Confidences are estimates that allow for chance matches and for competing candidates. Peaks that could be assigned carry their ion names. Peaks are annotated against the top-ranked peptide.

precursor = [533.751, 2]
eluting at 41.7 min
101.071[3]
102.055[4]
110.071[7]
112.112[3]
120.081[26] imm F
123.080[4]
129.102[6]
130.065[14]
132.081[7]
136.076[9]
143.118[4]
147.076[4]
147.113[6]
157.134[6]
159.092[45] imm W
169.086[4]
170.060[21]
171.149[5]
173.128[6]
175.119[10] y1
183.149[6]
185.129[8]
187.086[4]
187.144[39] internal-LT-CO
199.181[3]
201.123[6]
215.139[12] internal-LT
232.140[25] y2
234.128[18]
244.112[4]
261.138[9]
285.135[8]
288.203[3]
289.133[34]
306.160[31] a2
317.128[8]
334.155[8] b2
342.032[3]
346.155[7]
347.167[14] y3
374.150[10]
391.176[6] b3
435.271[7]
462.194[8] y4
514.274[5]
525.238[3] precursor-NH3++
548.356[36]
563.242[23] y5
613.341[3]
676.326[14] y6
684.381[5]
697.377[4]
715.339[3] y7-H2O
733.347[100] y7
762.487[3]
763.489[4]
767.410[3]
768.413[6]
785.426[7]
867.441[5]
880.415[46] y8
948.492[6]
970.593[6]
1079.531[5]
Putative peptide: WFGLTDDGR, confident
Mods: none
Intensity explained: 54%
Protein match: cysteine desulfurase (csd, A0A126Y9J0)

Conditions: The proteins had been digested by trypsin. Measured on Orbitrap Exploris 480 (HCD).